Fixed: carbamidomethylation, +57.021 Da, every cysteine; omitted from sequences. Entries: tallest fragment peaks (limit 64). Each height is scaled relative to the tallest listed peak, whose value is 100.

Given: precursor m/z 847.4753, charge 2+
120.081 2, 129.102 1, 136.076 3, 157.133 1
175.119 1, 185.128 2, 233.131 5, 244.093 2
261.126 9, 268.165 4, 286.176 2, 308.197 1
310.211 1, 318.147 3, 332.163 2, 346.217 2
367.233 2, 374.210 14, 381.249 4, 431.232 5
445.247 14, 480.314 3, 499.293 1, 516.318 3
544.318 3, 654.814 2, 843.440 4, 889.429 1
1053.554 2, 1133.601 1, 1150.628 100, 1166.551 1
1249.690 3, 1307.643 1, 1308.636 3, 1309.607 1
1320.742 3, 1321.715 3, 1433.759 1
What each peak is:
m/z 157.133: int. LA-CO
m/z 175.119: y1
m/z 185.128: int. LA
m/z 233.131: a2
m/z 261.126: b2
m/z 268.165: int. AVP
m/z 308.197: int. PPI
m/z 310.211: b3-CH4SO
m/z 346.217: a3
m/z 374.210: b3
m/z 381.249: b4-CH4SO
m/z 445.247: b4
m/z 480.314: b5-CH4SO
m/z 516.318: a5
m/z 544.318: b5
m/z 843.440: y7
m/z 1133.601: y10-NH3
m/z 1150.628: y10
m/z 1249.690: y11
m/z 1320.742: y12
Proposed peptide: M[+15.9949]LLAVPPIPITEMPR, probability 90%
Mods: oxidation on M1 | Matched intensity: 82% | Taxon: Drosophila melanogaster | Neutral mass: 1692.936 Da

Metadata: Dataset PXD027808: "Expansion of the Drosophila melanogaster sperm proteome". Taxonomy: Drosophila melanogaster. Protein cleavage by trypsin. The experiment used Q Exactive as its mass spectrometer.